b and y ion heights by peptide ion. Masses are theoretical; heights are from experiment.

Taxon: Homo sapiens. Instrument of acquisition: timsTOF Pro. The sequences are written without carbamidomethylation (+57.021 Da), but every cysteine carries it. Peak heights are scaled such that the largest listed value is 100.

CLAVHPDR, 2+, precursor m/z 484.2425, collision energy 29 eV
274.122 ... 72 "b2"
387.199 ... 100 "y3"
524.258 ... 59 "y4"
623.326 ... 63 "y5"
678.339 ... 78 "b6"
694.363 ... 57 "y6"
807.447 ... 37 "y7"

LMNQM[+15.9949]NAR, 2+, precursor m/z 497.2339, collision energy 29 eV
507.234 ... 87 "y4"
635.293 ... 71 "y5"
748.312 ... 80 "b6"
749.336 ... 100 "y6"
880.376 ... 39 "y7"

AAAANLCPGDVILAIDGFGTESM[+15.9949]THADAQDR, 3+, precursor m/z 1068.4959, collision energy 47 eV
285.156 ... 57 "b4"
399.199 ... 53 "b5"
489.242 ... 30 "y4"
512.283 ... 63 "b6"
672.313 ... 43 "b7"
675.306 ... 41 "y6"
717.799 ... 65 "y13++"
791.334 ... 79 "y14++"
812.365 ... 51 "y7"
819.844 ... 69 "y15++"
877.358 ... 42 "y16++"
933.900 ... 71 "y17++"
1040.483 ... 43 "b11"
1132.037 ... 45 "y21++"
1189.550 ... 59 "y22++"
1218.061 ... 46 "y23++"
1266.587 ... 57 "y24++"
1266.651 ... 100 "b13"
1346.603 ... 46 "y25++"
1403.145 ... 54 "y26++"
1434.591 ... 31 "y13"
1460.166 ... 54 "y27++"
1581.660 ... 50 "y14"

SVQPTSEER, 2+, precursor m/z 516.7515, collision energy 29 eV
304.162 ... 59 "y2"
433.204 ... 43 "y3"
520.236 ... 55 "y4"
621.284 ... 28 "y5"
718.337 ... 100 "y6"
729.341 ... 36 "b7"
846.395 ... 35 "y7"

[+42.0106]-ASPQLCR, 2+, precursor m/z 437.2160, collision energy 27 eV
335.150 ... 63 "y2"
448.234 ... 63 "y3"
576.292 ... 56 "y4"
673.345 ... 100 "y5"
760.377 ... 38 "y6"

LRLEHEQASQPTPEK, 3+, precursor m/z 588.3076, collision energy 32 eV
276.155 ... 49 "y2"
373.208 ... 65 "y3"
383.277 ... 44 "b3"
453.743 ... 48 "b7++"
489.262 ... 42 "b8++"
512.319 ... 33 "b4"
532.778 ... 74 "b9++"
571.309 ... 42 "y5"
596.807 ... 100 "b10++"
626.302 ... 48 "y11++"
645.333 ... 64 "b11++"
649.378 ... 70 "b5"
695.857 ... 63 "b12++"
778.421 ... 35 "b6"
786.399 ... 43 "y7"
857.436 ... 36 "y8"
906.479 ... 29 "b7"
977.516 ... 35 "b8"
985.495 ... 25 "y9"
1064.548 ... 29 "b9"
1192.607 ... 23 "b10"

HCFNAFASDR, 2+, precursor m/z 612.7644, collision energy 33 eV
298.097 ... 76 "b2"
445.165 ... 57 "b3"
559.208 ... 69 "b4"
595.283 ... 57 "y5"
630.245 ... 60 "b5"
666.321 ... 100 "y6"
777.314 ... 46 "b6"
780.363 ... 88 "y7"
848.351 ... 23 "b7"
927.432 ... 57 "y8"
1087.463 ... 62 "y9"